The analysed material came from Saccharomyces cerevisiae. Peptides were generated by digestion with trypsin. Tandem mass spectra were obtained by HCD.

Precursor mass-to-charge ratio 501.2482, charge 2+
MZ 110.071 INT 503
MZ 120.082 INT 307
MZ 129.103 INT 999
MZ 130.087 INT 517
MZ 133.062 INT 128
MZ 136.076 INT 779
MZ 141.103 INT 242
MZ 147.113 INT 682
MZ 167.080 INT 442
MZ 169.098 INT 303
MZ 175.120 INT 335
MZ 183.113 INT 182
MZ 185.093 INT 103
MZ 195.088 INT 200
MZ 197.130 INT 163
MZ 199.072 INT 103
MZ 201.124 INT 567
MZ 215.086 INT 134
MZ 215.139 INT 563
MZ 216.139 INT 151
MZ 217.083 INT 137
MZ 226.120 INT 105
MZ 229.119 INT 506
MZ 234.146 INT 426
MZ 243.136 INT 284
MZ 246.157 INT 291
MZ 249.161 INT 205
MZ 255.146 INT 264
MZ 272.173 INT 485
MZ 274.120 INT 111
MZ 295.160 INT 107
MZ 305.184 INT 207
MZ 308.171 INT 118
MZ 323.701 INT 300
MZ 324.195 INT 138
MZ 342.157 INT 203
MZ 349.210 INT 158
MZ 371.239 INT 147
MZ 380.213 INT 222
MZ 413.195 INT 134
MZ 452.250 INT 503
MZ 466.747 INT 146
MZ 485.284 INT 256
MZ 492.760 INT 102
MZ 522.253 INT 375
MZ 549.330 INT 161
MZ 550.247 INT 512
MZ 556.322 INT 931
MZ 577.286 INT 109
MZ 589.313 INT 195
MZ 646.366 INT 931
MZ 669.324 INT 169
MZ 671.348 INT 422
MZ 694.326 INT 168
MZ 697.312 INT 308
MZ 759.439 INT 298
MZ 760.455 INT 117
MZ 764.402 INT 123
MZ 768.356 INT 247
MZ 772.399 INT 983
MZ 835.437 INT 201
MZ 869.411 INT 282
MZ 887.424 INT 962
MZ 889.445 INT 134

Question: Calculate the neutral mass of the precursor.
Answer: Using (m/z − 1.00728) × 2, the mass is 1000.482 Da.

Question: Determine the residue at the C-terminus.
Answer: K, lysine.

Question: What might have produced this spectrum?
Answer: {"[Gln->pyro-Glu]-QMLGHFASK": "99%"}

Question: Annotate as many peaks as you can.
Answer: 147.113: y1 | 234.146: y2 | 305.184: y3 | 452.250: y4 | 589.313: y5 | 295.160: y5++ | 380.213: y7++ | 550.247: b5 | 697.312: b6 | 768.356: b7 | 129.103: y1-H2O | 130.087: y1-NH3 | 215.086: a2 | 522.253: a5 | 669.324: a6 | 308.171: int(LGH) | 342.157: int(GHF) | 413.195: int(GHFA) | 110.071: immonium H | 120.082: immonium F

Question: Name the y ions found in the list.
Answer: y1, y2, y3, y4, y5 and y7.